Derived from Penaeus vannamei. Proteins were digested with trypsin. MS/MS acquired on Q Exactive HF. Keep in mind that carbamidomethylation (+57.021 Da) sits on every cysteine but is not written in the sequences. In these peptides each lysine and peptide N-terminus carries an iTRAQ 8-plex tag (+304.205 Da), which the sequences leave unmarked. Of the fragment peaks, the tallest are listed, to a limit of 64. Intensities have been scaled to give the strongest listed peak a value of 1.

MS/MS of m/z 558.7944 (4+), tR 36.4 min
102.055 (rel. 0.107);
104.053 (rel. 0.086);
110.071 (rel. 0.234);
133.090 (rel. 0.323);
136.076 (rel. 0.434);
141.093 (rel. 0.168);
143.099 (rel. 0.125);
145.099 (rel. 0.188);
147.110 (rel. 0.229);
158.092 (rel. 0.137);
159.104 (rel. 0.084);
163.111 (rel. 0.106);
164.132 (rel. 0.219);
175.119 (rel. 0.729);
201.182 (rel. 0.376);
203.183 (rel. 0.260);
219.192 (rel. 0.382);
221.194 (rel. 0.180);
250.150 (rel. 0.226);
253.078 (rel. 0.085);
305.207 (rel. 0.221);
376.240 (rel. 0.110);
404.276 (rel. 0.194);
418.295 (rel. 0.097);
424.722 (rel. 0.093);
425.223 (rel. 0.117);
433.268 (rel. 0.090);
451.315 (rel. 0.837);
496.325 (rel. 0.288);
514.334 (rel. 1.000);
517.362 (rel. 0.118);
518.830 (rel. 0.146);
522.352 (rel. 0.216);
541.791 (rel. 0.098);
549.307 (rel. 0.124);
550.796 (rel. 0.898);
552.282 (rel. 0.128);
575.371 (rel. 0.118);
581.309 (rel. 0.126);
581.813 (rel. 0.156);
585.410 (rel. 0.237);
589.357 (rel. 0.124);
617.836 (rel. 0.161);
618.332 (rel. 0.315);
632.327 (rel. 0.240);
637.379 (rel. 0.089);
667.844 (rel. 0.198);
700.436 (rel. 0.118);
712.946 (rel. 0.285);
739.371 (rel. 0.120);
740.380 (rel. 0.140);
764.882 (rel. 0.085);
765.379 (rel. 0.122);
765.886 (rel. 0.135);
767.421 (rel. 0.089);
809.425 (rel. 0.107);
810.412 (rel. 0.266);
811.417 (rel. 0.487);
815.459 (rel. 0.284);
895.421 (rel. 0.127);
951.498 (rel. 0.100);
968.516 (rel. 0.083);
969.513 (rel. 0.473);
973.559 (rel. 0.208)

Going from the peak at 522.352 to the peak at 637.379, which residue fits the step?
The interval measures 115.027 and matches aspartate (D), residue mass 115.027.

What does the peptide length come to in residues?
A total of 14 residues.

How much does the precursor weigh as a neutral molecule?
The value is 2231.148 Da, the product of (m/z − 1.00728) and 4.

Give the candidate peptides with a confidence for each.
VIHTTEDYAFNDAK (prob. 0.90)

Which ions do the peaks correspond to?
102.06: imm. E
110.07: imm. H
136.08: imm. Y
404.28: b1+
451.32: y1+
517.36: b2+
522.35: y2+
541.79: b7-H2O++
550.80: b7++
632.33: b8++
637.38: y3+
667.84: b9++

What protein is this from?
SMP-30/Gluconolactonase/LRE-like region domain-containing protein (C7M84_024184, A0A3R7Q0A3), residues 108 to 121.

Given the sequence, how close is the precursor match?
The m/z calculates to 558.7994, so the error is -8.9 ppm.

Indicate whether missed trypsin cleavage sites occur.
None were missed.

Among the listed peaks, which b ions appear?
b1, b2, b7, b8 and b9.